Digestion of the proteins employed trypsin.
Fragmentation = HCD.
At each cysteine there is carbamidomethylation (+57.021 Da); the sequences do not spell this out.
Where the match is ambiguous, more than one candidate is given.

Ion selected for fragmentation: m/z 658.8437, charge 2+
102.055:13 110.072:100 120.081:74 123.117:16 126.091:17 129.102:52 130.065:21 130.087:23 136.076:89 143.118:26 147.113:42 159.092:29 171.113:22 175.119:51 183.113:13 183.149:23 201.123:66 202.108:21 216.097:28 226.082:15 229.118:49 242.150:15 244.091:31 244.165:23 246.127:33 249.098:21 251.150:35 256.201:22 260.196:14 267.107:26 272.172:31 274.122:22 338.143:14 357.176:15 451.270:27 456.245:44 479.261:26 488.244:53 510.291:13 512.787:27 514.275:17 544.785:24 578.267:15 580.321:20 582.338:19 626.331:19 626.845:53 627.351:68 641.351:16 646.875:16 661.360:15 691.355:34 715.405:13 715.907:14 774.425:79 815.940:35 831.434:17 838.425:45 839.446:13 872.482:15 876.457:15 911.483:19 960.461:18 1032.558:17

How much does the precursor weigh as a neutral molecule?
1315.673 Da, the result of (m/z minus 1.00728) times 2.

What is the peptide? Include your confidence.
IDLHFLQQM[+15.9949]R
P(correct): 99%
Alternative assignments: none close

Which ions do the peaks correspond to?
  110.072 imm H
  120.081 imm F
  175.119 y1
  201.123 a2
  229.118 b2
  451.270 a4
  456.245 y7-CH4SO(2+)
  479.261 b4
  488.244 y7(2+)
  512.787 y8-CH4SO(2+)
  514.275 y4-CH4SO
  544.785 y8(2+)
  578.267 y4
  626.331 b5
  626.845 p-CH4SO(2+)
  627.351 p-CH4SO(2+) isotope
  691.355 y5
  774.425 y6-CH4SO
  838.425 y6
  911.483 y7-CH4SO

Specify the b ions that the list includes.
b2, b4 and b5.

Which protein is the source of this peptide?
Deaminated glutathione amidase (Nit1, Q8VDK1), residues 292 to 301.

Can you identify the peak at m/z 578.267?
m/z 578.267 is labelled y4, which refers to the last 4 residues (QQMR), charge 1+.